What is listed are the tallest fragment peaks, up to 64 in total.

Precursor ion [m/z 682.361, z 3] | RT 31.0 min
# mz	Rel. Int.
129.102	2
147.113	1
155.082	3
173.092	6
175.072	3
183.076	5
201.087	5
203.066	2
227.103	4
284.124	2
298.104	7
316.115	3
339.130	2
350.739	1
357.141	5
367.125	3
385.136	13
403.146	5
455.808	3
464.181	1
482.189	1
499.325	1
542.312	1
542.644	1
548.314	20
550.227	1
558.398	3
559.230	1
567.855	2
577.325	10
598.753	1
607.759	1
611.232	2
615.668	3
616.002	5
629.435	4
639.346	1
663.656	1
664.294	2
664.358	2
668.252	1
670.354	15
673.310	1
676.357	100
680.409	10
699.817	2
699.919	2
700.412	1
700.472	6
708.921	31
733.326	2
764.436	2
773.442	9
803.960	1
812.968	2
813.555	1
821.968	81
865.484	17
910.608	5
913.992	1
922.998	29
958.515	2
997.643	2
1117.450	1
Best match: EADSPEGPQHSPLAAGLLKK
Estimated confidence: 99%
Molecular formula: C89H145N25O30
Bonds covered: 15 of 19
Order not shown by the fragments: P8-Q9, G16-K19
What each peak is:
precursor-H2O+++ 676.357
y16++ 821.968
y14++ 708.921
y18++ 922.998
y17++ 865.484
b4-H2O 385.136
y17+++ 577.325
y13++ 680.409
y15++ 773.442
b3-H2O 298.104
a2 173.092
y7 700.472
b2-H2O 183.076
y9 910.608
b2 201.087
b4 403.146
y18+++ isotope 616.002
y6 629.435
int PE 227.103
y9++ 455.808
b3 316.115
int DS-CO 175.072
y18+++ 615.668
y5 558.398
int GP 155.082
y16-H2O++ 812.968
b6-H2O 611.232
y19++ 958.515
b14-H2O++ 699.817
b13-H2O++ 664.294
y11++ 567.855
int DS 203.066
y15-H2O++ 764.436
int PEG 284.124
y1-H2O 129.102
y10 997.643
y14-H2O++ 699.919
y18-H2O++ 913.992
b11-H2O++ 559.230
y19+++ 639.346
y8 813.555
b13++ 673.310
b7-H2O 668.252
y1 147.113
b12-H2O++ 607.759
b5-H2O 482.189
y7++ 350.739
y10++ 499.325
y14-NH3++ 700.412
b11-H2O 1117.450

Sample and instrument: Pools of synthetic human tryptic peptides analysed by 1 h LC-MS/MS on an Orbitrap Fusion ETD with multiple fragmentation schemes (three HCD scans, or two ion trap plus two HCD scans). Experimental condition: run type: standard. These are HCD spectra. The sample consists of synthetic peptides.